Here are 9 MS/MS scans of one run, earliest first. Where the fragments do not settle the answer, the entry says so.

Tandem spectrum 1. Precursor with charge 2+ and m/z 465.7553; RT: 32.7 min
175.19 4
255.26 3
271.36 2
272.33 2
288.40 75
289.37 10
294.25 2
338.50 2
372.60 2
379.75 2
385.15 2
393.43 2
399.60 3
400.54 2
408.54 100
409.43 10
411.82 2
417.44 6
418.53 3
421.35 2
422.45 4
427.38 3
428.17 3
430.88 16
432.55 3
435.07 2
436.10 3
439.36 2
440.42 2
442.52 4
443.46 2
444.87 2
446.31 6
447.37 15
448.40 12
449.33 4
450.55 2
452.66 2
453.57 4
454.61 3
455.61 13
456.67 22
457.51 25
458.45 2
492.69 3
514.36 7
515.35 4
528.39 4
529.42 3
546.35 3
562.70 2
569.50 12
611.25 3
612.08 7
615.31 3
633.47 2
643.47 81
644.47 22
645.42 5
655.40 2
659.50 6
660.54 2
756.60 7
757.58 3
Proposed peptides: {"DRIEEIR": "90%"}
Modified residues: none
Chemical formula: C38H67N13O14
Intensity explained: 61%
Precursor neutral mass: 929.496 Da
Order taken from the database: none
Labelled peaks:
| m/z | ion |
|---|---|
| 175.19 | y1 |
| 255.26 | b2-NH3 |
| 272.33 | b2 |
| 288.40 | y2 |
| 408.54 | y6++ |
| 417.44 | y3 |
| 456.67 | precursor-H2O++ |
| 514.36 | b4 |
| 528.39 | y4-H2O |
| 546.35 | y4 |
| 643.47 | b5 |
| 644.47 | b5 isotope |
| 659.50 | y5 |
| 660.54 | y5 isotope |
| 756.60 | b6 |
| 757.58 | b6 isotope |

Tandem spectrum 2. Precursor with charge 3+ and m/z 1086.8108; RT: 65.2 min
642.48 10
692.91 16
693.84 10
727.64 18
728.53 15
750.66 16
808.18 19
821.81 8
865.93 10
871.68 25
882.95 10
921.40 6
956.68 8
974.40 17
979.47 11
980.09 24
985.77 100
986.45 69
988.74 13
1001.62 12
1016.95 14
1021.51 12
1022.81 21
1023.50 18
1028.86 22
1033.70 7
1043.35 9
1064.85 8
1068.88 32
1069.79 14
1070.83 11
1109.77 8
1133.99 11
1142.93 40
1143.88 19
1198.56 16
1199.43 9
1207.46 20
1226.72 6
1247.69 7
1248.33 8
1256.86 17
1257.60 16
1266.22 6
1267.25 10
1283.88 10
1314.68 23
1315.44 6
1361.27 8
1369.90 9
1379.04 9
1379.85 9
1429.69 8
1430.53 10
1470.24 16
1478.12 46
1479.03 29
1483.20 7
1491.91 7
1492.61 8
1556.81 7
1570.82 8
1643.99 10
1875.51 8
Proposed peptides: {"SSEPTEDVEPKEAEDDDTGPEEGSPPKEEK via the M+1 peak": "99%"}
Modified residues: none
Chemical formula: C133H205N33O62
Intensity explained: 43%
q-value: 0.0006
Taxon: Homo sapiens
Precursor neutral mass: 3257.411 Da (M+1 peak)
Order taken from the database: P4-T5, E6-D7, P10-D15, P20-E22, G23-S24, P25-E28, E29-K30
Labelled peaks:
| m/z | ion |
|---|---|
| 642.48 | y12++ |
| 692.91 | y13++ |
| 727.64 | y6 |
| 750.66 | y14++ |
| 808.18 | y15++ |
| 871.68 | y8 |
| 974.40 | b9 |
| 985.77 | y27+++ |
| 1028.86 | y28+++ |
| 1142.93 | y21++ |
| 1207.46 | y22++ |
| 1226.72 | y11 |
| 1247.69 | y23-H2O++ |
| 1256.86 | y23++ |
| 1266.22 | b24++ |
| 1283.88 | y12 |
| 1369.90 | y25-H2O++ |
| 1379.04 | y25++ |
| 1478.12 | y27++ |
| 1491.91 | b28++ |
| 1643.99 | b15 |

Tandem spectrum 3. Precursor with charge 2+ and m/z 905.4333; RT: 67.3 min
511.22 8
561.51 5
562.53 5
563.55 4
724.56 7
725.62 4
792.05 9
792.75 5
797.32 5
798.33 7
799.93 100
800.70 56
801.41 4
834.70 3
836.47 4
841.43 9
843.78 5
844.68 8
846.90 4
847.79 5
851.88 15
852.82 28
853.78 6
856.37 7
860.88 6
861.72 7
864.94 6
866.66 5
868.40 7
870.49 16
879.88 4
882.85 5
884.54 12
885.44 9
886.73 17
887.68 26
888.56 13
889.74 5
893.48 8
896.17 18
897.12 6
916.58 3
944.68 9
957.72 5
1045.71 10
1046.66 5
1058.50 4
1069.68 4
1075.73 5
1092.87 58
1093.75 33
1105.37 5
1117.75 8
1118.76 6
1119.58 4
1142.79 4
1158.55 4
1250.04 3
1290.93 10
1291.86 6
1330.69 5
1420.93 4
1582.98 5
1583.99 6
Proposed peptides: {"VQYEC[Propionamide]ATGYYTAGGKK": "60%"}
Precursor neutral mass: 1808.852 Da
Labelled peaks:
| m/z | ion |
|---|---|
| 561.51 | y6 |
| 724.56 | y7 |
| 725.62 | y7 isotope |
| 792.05 | y14++ |
| 866.66 | b7 |
| 870.49 | y8-NH3 |
| 887.68 | y8 |
| 888.56 | y8 isotope |
| 944.68 | y9 |
| 1045.71 | y10 |
| 1046.66 | y10 isotope |
| 1069.68 | b9-NH3 |
| 1290.93 | y12 |
| 1291.86 | y12 isotope |
| 1582.98 | y14 |
| 1583.99 | y14 isotope |

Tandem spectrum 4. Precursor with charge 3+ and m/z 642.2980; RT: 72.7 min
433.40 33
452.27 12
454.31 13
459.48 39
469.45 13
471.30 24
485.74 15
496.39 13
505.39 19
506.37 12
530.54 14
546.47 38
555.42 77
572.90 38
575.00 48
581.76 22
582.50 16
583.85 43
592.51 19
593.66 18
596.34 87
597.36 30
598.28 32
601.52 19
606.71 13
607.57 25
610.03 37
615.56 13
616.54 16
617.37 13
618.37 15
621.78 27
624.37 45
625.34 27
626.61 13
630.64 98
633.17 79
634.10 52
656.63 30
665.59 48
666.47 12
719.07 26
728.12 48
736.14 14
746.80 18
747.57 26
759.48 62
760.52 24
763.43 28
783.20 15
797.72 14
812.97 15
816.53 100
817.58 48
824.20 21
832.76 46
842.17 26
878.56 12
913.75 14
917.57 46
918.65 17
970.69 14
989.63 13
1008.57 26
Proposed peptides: {"DKVQYEC[Propionamide]ATGYYTAGGK": "75%"}
Precursor neutral mass: 1923.872 Da
Labelled peaks:
| m/z | ion |
|---|---|
| 433.40 | y5 |
| 454.31 | b4-NH3 |
| 459.48 | y9++ |
| 469.45 | b7++ |
| 471.30 | b4 |
| 555.42 | b9++ |
| 583.85 | b10++ |
| 596.34 | y6 |
| 597.36 | y6 isotope |
| 665.59 | b11++ |
| 728.12 | y13++ |
| 759.48 | y7 |
| 760.52 | y7 isotope |
| 763.43 | b6 |
| 797.72 | b13++ |
| 816.53 | y8 |
| 817.58 | y8 isotope |
| 917.57 | y9 |
| 918.65 | y9 isotope |
| 1008.57 | b8 |

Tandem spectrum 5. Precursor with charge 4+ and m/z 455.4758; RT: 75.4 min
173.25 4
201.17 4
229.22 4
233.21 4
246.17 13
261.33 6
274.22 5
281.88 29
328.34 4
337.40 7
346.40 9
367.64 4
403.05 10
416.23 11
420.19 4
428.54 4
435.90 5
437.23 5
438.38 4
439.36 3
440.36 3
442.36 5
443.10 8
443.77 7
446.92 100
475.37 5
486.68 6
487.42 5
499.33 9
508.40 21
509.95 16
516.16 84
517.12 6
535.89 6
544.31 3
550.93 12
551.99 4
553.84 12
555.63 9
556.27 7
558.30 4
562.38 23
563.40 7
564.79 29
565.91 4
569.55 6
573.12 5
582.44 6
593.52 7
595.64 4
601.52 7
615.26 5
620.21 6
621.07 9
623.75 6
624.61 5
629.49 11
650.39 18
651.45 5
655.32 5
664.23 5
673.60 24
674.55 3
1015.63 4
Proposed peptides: {"SKGEPRDSGTLQ[Deamidated]SQEAK": "90%"}
Modified residues: deamidation on Q12
Chemical formula: C73H123N23O31
Intensity explained: 38%
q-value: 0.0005
Precursor neutral mass: 1817.874 Da
Order taken from the database: S1-P5, D7-T10, Q14-K17
Labelled peaks:
| m/z | ion |
|---|---|
| 201.17 | y2-NH3 |
| 281.88 | y5++ |
| 346.40 | y6++ |
| 403.05 | y7++ |
| 475.37 | y4 |
| 499.33 | b5 |
| 508.40 | b10++ |
| 516.16 | y14+++ or y10-H2O++ |
| 544.31 | y5-H2O |
| 562.38 | y5 |
| 563.40 | y5 isotope |
| 564.79 | b11++ |
| 629.49 | b12++ |
| 655.32 | b6 |
| 1015.63 | b10 |

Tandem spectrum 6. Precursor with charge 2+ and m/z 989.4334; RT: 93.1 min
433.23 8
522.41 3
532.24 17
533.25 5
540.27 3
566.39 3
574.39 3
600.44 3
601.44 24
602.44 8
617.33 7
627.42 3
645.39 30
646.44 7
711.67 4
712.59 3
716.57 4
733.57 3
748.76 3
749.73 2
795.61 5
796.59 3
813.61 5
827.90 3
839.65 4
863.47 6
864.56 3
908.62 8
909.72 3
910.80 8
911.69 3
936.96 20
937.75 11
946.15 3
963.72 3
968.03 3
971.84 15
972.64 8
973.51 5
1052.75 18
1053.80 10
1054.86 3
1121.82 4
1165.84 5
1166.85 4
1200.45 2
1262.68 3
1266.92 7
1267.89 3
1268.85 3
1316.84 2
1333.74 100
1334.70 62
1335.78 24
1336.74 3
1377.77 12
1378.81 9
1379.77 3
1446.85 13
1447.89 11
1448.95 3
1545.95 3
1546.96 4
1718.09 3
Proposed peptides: {"C[Propionamide]EEVIPDEEFDPQNSR": "35%"}
Precursor neutral mass: 1976.852 Da
Labelled peaks:
| m/z | ion |
|---|---|
| 433.23 | b3 |
| 532.24 | b4 |
| 533.25 | b4 isotope |
| 601.44 | y5 |
| 602.44 | y5 isotope |
| 617.33 | a5 |
| 627.42 | b5-H2O |
| 645.39 | b5 |
| 646.44 | b5 isotope |
| 716.57 | y6 |
| 863.47 | y7 |
| 864.56 | y7 isotope |
| 1262.68 | b10 |
| 1333.74 | y11 |
| 1334.70 | y11 isotope |
| 1377.77 | b11 |
| 1378.81 | b11 isotope |
| 1446.85 | y12 |
| 1447.89 | y12 isotope |
| 1545.95 | y13 |

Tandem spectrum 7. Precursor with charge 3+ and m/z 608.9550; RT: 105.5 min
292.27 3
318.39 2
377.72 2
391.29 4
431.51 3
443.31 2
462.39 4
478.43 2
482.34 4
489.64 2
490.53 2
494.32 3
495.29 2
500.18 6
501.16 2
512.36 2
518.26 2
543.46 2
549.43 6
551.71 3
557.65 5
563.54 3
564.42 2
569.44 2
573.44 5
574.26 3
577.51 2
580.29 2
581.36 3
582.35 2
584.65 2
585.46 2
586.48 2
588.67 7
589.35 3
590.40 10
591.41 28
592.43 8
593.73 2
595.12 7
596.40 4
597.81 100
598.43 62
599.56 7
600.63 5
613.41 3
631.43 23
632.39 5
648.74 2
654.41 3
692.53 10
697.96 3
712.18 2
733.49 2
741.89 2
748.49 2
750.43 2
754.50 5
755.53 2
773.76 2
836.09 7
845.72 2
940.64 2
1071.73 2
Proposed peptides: {"ISETSLPPDMYEC[Propionamide]LR": "70%"}
Precursor neutral mass: 1823.843 Da
Labelled peaks:
| m/z | ion |
|---|---|
| 431.51 | b4 |
| 462.39 | y3 |
| 518.26 | b5 |
| 549.43 | y8++ |
| 573.44 | y4-H2O |
| 574.26 | y4-H2O isotope |
| 591.41 | y4 |
| 592.43 | y4 isotope |
| 597.81 | y9++ |
| 613.41 | b6-H2O |
| 631.43 | b6 |
| 632.39 | b6 isotope |
| 654.41 | y10++ |
| 697.96 | y11++ |
| 754.50 | y5 |
| 755.53 | y5 isotope |

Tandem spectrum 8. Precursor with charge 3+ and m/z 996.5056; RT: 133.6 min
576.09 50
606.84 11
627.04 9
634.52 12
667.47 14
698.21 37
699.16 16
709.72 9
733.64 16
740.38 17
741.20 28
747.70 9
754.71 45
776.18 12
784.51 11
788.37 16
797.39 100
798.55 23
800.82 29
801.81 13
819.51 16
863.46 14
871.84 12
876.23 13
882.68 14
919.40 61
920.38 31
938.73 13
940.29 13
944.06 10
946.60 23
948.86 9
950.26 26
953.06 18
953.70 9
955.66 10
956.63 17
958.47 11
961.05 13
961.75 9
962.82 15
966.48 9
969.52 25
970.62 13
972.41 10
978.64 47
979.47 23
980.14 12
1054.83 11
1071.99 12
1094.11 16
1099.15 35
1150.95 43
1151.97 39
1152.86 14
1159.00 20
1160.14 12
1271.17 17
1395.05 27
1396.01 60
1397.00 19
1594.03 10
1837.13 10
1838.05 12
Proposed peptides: {"AC[Carbamidomethyl]PSHQPDISSGLELPFPPGVPTLDNIK via the M+1 peak": "25%", "AC[Carbamidomethyl]PSHQPDISSGLELPFPPGVPTLDN[Deamidated]IK": "25%"}
Precursor neutral mass: 2986.495 Da (M+1 peak)
Labelled peaks (best match):
| m/z | ion |
|---|---|
| 576.09 | y11++ |
| 698.21 | y13++ |
| 754.71 | y14++ |
| 800.82 | y7 |
| 801.81 | y7 isotope |
| 882.68 | y8-NH3 |
| 919.40 | b17++ |
| 938.73 | y9-H2O or y18-H2O++ |
| 956.63 | y9 |
| 978.64 | a9 |
| 1094.11 | b21++ |
| 1150.95 | y11 |
| 1151.97 | y11 isotope |
| 1395.05 | y13 |
| 1837.13 | b17 |
| 1838.05 | b17 isotope |

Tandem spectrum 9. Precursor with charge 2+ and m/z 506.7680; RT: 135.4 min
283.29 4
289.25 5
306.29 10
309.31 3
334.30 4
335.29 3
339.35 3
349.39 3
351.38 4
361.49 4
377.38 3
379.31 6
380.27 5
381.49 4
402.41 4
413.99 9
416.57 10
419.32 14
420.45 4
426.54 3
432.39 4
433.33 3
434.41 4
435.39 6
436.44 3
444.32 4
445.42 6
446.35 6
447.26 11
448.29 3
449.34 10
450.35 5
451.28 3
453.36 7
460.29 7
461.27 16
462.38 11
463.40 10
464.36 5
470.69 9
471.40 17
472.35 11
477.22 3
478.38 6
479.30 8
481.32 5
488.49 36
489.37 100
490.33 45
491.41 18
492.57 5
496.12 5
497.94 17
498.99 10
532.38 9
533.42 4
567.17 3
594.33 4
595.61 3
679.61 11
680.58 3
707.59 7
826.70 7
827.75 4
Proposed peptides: {"N[Deamidated]AFFLLMR": "98%"}
Modified residues: deamidation on N1
Chemical formula: C48H73N11O11S
Intensity explained: 22%
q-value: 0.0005
Taxon: Homo sapiens
Precursor neutral mass: 1011.521 Da
Order taken from the database: M7-R8
Labelled peaks:
| m/z | ion |
|---|---|
| 289.25 | y2-NH3 |
| 306.29 | y2 or a3 |
| 334.30 | b3 |
| 402.41 | y3-NH3 |
| 413.99 | y6++ |
| 419.32 | y3 |
| 420.45 | y3 isotope |
| 449.34 | y7++ |
| 481.32 | b4 |
| 497.94 | precursor-H2O++ |
| 532.38 | y4 |
| 533.42 | y4 isotope |
| 594.33 | b5 |
| 679.61 | y5 |
| 680.58 | y5 isotope |
| 707.59 | b6 |
| 826.70 | y6 |
| 827.75 | y6 isotope |

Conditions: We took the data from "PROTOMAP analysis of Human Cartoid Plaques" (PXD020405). This sample is of Homo sapiens origin. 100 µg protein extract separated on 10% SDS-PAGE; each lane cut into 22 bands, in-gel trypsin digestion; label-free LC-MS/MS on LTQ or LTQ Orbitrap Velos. The sample: material: carotid atherosclerotic plaque tissue; clinical group: carotid atherosclerosis; method: SDS-PAGE in-gel tryptic digest, label-free LC-MS/MS; fraction: gel band 6. The peptides come from proteins digested with trypsin. Fragmentation by CID. The fragment scans are low resolution (about ±0.5 m/z).